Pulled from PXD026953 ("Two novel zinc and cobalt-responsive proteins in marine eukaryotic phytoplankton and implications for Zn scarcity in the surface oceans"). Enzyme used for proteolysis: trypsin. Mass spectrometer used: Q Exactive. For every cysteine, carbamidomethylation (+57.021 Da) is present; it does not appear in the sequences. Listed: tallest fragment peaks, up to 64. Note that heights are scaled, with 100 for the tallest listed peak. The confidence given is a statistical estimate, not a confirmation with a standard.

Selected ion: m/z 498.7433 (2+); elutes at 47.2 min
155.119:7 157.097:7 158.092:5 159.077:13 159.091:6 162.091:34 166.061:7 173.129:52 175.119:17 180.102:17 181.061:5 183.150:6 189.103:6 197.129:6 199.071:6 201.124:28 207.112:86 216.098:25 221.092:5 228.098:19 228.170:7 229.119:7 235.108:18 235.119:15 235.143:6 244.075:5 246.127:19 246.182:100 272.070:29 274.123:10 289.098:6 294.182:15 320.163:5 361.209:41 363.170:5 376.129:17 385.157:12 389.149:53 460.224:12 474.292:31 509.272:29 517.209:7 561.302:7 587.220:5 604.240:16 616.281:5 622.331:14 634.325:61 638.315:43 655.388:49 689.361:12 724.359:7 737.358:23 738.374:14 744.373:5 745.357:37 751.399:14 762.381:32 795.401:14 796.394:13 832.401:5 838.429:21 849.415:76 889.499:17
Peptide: FSQCLDVK
Conf.: very high, 99%
Could also be: none in contention
Theoretical neutral mass: 995.4746 Da | Explained intensity: 44% | Backbone bonds with an ion: 6 of 7 | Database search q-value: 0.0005 | From protein: Uncharacterized protein (THAPSDRAFT_23191, B8C680) | Protein positions: 72-79 | Observed mass: 995.472 Da | Residues whose order the peaks leave open: V7-K8
Peak assignments:
155.119 7 none
157.097 7 none
158.092 5 none
159.077 13 none
159.091 6 none
162.091 34 none
166.061 7 none
173.129 52 none
175.119 17 none
180.102 17 none
181.061 5 none
183.150 6 none
189.103 6 none
197.129 6 none
199.071 6 none
201.124 28 none
207.112 86 a2+
216.098 25 none
221.092 5 none
228.098 19 none
228.170 7 y2-H2O+
229.119 7 none
235.108 18 b2+
235.119 15 none
235.143 6 none
244.075 5 none
246.127 19 none
246.182 100 y2+
272.070 29 none
274.123 10 none
289.098 6 none
294.182 15 none
320.163 5 none
361.209 41 y3+
363.170 5 b3+
376.129 17 int(SQC)
385.157 12 none
389.149 53 int(CLD)
460.224 12 none
474.292 31 y4+
509.272 29 none
517.209 7 int(QCLD)
561.302 7 none
587.220 5 none
604.240 16 none
616.281 5 none
622.331 14 none
634.325 61 y5+
638.315 43 none
655.388 49 none
689.361 12 none
724.359 7 none
737.358 23 none
738.374 14 none
744.373 5 y6-H2O+
745.357 37 y6-NH3+
751.399 14 none
762.381 32 y6+
795.401 14 none
796.394 13 none
832.401 5 none
838.429 21 none
849.415 76 y7+
889.499 17 none